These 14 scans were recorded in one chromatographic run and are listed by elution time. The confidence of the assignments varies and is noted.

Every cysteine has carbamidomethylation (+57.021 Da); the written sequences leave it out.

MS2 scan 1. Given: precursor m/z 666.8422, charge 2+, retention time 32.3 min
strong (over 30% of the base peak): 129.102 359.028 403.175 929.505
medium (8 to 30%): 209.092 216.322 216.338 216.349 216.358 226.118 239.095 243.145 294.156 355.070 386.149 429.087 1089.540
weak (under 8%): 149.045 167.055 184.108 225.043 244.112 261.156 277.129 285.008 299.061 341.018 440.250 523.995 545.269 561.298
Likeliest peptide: NKCPTGIATQNK via the M+1 peak
Assignment confidence: 0.90
Modifications: only the fixed ones
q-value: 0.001
Marked peaks:
y1-H2O+	129.102
b2-NH3+	226.118
b2+	243.145
y2+	261.156
b3-NH3+	386.149
b3+	403.175
internal PTGIA	440.250
y10++	545.269
y5+	561.298
y9+	929.505
y10+	1089.540

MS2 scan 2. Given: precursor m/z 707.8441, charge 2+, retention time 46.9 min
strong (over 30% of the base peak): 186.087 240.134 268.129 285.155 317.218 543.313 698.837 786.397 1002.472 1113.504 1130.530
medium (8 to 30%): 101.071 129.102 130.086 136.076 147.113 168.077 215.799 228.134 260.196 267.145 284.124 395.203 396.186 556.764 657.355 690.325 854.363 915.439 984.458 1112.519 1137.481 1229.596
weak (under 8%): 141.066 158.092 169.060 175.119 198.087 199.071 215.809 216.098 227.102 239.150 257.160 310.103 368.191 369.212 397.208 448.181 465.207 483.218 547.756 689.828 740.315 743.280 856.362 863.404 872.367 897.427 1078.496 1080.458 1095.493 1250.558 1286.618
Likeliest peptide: unidentified

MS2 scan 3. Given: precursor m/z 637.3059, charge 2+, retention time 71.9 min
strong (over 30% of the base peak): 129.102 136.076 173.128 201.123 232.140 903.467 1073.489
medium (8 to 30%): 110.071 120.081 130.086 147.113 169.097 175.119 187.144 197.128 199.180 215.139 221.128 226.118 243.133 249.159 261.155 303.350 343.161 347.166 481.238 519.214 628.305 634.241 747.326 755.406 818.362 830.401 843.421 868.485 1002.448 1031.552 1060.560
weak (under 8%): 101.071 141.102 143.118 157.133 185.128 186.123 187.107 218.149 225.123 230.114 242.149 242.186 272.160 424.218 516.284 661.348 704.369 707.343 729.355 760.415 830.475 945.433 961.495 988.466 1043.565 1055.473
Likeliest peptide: AN(deam)VGIALDGDGDR
Assignment confidence: 0.90
Modifications: deamidation on N2
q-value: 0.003
Marked peaks:
y1+	175.119
b4+	343.161
y3+	347.166
y5+	519.214
y6+	634.241
y7+	747.326
y8+	818.362
y10+	988.466

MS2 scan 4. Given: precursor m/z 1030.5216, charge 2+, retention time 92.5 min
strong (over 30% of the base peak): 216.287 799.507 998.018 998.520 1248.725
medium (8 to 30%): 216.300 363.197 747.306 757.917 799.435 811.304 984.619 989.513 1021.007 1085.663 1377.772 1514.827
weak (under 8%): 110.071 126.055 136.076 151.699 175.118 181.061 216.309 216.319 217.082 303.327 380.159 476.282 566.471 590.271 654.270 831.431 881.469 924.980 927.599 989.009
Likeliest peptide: FSYM(ox)HEYTGKPLLLSTR via the M+1 peak
Assignment confidence: 0.99
Modifications: oxidation on M4
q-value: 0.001
Marked peaks:
imm H	110.071
imm Y	136.076
y1+	175.118
y3+	363.197
b3-H2O+	380.159
y4+	476.282
b6-CH4SO+	747.306
y13++	757.917
y14-CH4SO++	799.435
y7+	799.507
b6+	811.304
y14++	831.431
y8+	927.599
y9+	984.619
precursor-CH4SO++	998.018
precursor-CH4SO++ 13C	998.520
precursor-H2O++	1021.007
y10+	1085.663
y11+	1248.725
y12+	1377.772
y13+	1514.827

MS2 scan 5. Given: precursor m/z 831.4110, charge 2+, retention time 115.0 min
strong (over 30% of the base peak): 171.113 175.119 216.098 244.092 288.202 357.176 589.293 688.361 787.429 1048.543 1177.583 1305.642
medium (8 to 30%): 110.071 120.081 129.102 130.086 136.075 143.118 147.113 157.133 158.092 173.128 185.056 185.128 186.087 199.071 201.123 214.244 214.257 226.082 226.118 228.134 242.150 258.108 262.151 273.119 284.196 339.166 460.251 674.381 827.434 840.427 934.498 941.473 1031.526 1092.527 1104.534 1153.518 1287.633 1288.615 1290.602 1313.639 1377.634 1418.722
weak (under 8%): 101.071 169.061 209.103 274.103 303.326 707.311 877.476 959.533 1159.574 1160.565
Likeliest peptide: VALSGEYTTNAM(ox)LFK via the M+1 peak
Assignment confidence: 0.85
Other possibilities: none of these (prob. 0.15)
Modifications: oxidation on M12
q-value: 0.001
Marked peaks:
imm F	120.081
y1-H2O+	129.102
y1-NH3+	130.086
imm Y	136.075
a2+	143.118
y1+	147.113
b2+	171.113
b3+	284.196
y7+	840.427
y8-CH4SO+	877.476
y8+	941.473
y9+	1104.534
y11+	1290.602
y12-CH4SO+	1313.639
y12+	1377.634

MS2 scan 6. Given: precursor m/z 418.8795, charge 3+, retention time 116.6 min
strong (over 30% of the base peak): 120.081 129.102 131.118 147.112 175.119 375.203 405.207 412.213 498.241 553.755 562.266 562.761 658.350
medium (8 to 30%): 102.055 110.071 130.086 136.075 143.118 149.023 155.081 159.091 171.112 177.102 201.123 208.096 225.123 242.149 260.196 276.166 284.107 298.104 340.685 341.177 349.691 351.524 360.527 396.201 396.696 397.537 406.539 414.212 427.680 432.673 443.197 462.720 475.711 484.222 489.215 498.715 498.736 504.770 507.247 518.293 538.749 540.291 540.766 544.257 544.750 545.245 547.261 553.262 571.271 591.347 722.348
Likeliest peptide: LQADEISSIIK + a calcium ion in place of two protons (+37.947 Da) (site open)
Assignment confidence: 0.85
Other possibilities: none of these (prob. 0.15)
Marked peaks:
y1-H2O+	129.102
y1-NH3+	130.086
y1+	147.112
b2-NH3+	225.123
b2+	242.149
y2+	260.196
y7-H2O++	405.207
y7++	414.212
y8-H2O++	462.720
y9-H2O++	498.241
y9-NH3++	498.736
y9++	507.247
y10-H2O++	562.266
y10-NH3++	562.761
y10++	571.271

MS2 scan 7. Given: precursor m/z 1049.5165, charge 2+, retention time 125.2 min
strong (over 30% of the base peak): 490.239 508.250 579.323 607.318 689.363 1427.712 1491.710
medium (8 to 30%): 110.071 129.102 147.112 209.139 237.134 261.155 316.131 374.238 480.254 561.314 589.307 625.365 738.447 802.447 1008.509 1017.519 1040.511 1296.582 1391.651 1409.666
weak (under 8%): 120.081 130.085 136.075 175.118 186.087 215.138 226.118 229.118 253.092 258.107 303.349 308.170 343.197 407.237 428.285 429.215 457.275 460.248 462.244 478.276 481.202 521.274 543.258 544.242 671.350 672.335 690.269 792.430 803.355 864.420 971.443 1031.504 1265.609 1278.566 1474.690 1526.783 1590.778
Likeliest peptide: no confident match

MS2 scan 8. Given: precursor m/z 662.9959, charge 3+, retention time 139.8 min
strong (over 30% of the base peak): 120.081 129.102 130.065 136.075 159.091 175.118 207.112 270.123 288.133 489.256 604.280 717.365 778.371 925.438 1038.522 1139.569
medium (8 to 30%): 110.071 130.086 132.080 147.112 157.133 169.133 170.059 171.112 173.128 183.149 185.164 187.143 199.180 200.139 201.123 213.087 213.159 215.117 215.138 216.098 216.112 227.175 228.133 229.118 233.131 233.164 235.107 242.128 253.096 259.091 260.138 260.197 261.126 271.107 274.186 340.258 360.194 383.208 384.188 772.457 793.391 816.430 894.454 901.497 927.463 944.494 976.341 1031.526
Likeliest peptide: unidentified

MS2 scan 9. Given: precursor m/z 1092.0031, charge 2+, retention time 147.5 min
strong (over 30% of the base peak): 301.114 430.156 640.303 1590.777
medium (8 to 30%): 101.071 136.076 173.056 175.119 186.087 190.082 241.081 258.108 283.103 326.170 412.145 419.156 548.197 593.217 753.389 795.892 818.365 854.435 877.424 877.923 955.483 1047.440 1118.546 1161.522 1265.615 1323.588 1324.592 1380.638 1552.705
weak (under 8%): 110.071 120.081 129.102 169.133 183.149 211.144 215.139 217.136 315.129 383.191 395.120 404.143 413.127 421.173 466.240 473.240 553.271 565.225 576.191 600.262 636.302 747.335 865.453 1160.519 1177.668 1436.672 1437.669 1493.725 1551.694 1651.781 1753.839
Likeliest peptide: ELASMVDIYINDAFGACHR via the M+1 peak
Assignment confidence: 0.90
Modifications: only the fixed ones
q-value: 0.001
Marked peaks:
imm H	110.071
imm F	120.081
imm Y	136.076
y1+	175.119
a2+	215.139
b4-H2O+	383.191
y5+	600.262
y6+	747.335
y7+	818.365
y9+	1047.440
y10+	1160.519
y10+ 13C	1161.522
y11+	1323.588
y11+ 13C	1324.592
y12+	1436.672
y12+ 13C	1437.669
y13+	1551.694
y13+ 13C	1552.705

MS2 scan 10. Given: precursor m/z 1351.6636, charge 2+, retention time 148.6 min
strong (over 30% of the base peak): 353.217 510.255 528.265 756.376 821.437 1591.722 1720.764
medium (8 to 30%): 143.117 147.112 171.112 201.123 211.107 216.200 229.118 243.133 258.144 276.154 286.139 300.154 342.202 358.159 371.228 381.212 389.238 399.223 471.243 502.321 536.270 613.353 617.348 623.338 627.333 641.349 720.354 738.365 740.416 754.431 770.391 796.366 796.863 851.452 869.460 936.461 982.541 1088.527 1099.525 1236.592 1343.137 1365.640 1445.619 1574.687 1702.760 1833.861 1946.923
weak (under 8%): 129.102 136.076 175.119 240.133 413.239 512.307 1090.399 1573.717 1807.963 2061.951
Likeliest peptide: no reliable match

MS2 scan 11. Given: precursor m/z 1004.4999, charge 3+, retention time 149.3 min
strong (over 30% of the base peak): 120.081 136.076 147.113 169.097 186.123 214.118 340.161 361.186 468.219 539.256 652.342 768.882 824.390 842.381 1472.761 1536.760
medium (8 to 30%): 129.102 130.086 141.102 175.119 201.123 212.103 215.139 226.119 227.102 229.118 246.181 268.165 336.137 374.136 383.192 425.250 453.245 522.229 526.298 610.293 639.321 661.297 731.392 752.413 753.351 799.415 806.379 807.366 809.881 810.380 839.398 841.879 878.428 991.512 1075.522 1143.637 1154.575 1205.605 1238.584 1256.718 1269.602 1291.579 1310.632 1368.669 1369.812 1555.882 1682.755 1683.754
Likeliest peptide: no reliable match

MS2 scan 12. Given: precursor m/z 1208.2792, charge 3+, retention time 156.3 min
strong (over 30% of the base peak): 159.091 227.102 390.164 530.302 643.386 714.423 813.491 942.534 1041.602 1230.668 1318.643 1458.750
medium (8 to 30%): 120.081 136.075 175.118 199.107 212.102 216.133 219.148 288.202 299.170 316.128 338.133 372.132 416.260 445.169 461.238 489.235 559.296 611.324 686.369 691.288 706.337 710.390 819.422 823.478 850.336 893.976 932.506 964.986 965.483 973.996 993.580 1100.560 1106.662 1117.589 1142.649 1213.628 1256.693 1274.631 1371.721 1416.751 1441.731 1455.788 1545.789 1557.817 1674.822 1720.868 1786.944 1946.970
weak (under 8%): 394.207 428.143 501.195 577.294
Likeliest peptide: VFSKDEIINALWEEPEYVSDNTVEVAINQIR via the M+2 peak
Assignment confidence: 0.99
Modifications: none
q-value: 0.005
Marked peaks:
imm F	120.081
imm Y	136.075
imm W	159.091
y1+	175.118
internal EP-CO	199.107
internal SK	216.133
a2+	219.148
internal EP	227.102
y2+	288.202
internal INA	299.170
internal WE	316.128
internal PEY	390.164
y3+	416.260
internal WEE	445.169
internal PEYV	489.235
y4+	530.302
b10++	559.296
b5+	577.294
y5+	643.386
y12++	686.369
internal PEYVSD	691.288
b6+	706.337
y6+	714.423
y7+	813.491
b7+	819.422
b8+	932.506
y8+	942.534
y17-H2O++	964.986
y17-NH3++	965.483
y17++	973.996
y9+	1041.602
b10-NH3+	1100.560
b10+	1117.589
y10+	1142.649
b11+	1230.668
y11+	1256.693
y12+	1371.721
b12+	1416.751
y13-NH3+	1441.731
y13+	1458.750
b13+	1545.789
y14+	1557.817
b14+	1674.822
y15+	1720.868
y17+	1946.970

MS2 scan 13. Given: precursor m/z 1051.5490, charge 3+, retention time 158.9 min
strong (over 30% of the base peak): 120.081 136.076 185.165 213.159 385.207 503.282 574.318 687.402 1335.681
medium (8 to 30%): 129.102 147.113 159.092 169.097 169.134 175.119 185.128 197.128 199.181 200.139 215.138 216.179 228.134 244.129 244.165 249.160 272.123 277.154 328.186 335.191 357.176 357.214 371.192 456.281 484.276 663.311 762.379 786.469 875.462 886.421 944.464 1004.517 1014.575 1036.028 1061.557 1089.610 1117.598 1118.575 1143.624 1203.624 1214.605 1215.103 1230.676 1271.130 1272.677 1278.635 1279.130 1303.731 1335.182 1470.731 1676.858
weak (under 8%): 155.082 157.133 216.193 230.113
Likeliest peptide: VIDGVIQDEIVYLTATQEEDLVIAPASTK plus a sodium ion in place of a proton (+21.982 Da), site not determined
Assignment confidence: 0.90
Marked peaks:
y1-H2O+	129.102
imm Y	136.076
y1+	147.113
internal IA-CO	157.133
y3-H2O++	159.092
internal AP	169.097
internal IA	185.128
a2+	185.165
internal LT-H2O	197.128
b2+	213.159
internal LT	215.138
internal TQ	230.113
internal YL-CO	249.160
internal DGV	272.123
internal YL	277.154
b3+	328.186
y3+	335.191
internal IQD	357.176
a4+	357.214
b4+	385.207
a5+	456.281
b5+	484.276
y5+	503.282
y6+	574.318
y7+	687.402
y14++	762.379
y8+	786.469
y10+	1014.575
y19++	1036.028
y11+	1143.624
y22++	1214.605
y22++ 13C	1215.103
y23++	1278.635
y23++ 13C	1279.130
y24++	1335.182
y24++ 13C	1335.681
y27++	1470.731

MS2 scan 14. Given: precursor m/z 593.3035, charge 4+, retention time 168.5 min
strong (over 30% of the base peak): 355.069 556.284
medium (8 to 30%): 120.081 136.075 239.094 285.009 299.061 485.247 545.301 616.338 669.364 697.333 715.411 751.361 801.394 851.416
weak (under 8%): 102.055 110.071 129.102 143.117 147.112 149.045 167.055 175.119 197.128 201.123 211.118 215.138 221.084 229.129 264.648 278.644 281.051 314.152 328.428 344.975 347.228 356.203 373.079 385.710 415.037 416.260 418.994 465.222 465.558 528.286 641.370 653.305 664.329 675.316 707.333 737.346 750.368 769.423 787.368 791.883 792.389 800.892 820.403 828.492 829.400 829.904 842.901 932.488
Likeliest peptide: ARQEAITTELIEIISGMESLK with a calcium ion in place of two protons (+37.947 Da) (unlocalised)
Assignment confidence: 0.90
Marked peaks:
imm E	102.055
y1-H2O+	129.102
y1+	147.112
b2-NH3+	211.118
b5++	278.644
y3+	347.228
b3+	356.203
b7++	385.710
b4+	485.247
a5+	528.286
b5+	556.284
a6+	641.370
y6+	664.329
b6+	669.364
b12++	697.333
y13++	750.368
y7+	751.361
y14-H2O++	791.883
y14-H2O++ 13C	792.389
y14++	800.892
y14++ 13C	801.394
y15-NH3++	842.901
y15++	851.416

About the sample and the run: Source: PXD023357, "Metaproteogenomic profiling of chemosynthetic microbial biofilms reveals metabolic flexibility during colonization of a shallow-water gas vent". Recorded for this sample: organism: microbial mat metagenome (Epsilon- and Gammaproteobacteria); material: filamentous microbial biofilm; setting: shallow-water marine gas vent, about 3 m depth; extract: total protein, Laemmli buffer and urea, in-gel trypsin digest; method: label-free nanoLC-MS/MS, C18, Q Exactive HF, data-dependent acquisition. Proteins were cut into peptides with trypsin.